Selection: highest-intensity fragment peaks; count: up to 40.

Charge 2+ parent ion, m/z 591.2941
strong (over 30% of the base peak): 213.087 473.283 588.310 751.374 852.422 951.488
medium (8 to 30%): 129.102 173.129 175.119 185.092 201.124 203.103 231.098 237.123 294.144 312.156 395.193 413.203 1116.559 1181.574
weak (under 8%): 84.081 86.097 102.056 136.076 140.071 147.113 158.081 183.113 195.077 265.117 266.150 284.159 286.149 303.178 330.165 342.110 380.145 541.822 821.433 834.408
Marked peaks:
* 86.097 = imm(L/I)
* 102.056 = a1
* 136.076 = imm(Y)
* 173.129 = int(TV-CO)
* 175.119 = y1
* 183.113 = int(TV-H2O)
* 201.124 = int(TV)
* 203.103 = a2
* 213.087 = b2-H2O
* 231.098 = b2
* 237.123 = int(TY-CO)
* 265.117 = int(TY)
* 286.149 = y2-NH3
* 303.178 = y2
* 312.156 = b3-H2O
* 330.165 = b3
* 380.145 = int(TYD)
* 413.203 = b4-H2O
* 473.283 = y4
* 588.310 = y5
* 751.374 = y6
* 834.408 = y7-H2O
* 852.422 = y7
* 951.488 = y8
* 1181.574 = precursor
Candidate peptides:
* ETVTYDGIQR	secure
Modifications: none
Calculated monoisotopic mass: 1180.5724 Da
Precursor error: +1.0 ppm
Cleavages seen: 7 of 9
Protein: Low-density lipoprotein receptor-related protein 2 (LRP2, P98164)
Residues: 582-591
Organism: Homo sapiens

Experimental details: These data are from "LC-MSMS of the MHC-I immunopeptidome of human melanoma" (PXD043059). Sample organism: Homo sapiens. Tissue or cell lysis in CHAPS buffer, MHC I immunoprecipitation with W6/32 antibody beads, acid elution, C18 stage-tip peptide isolation; nanoLC-MS/MS on Orbitrap (Q Exactive HF / HF-X), positive mode, data-dependent acquisition. No protease step here; the peptides were measured undigested.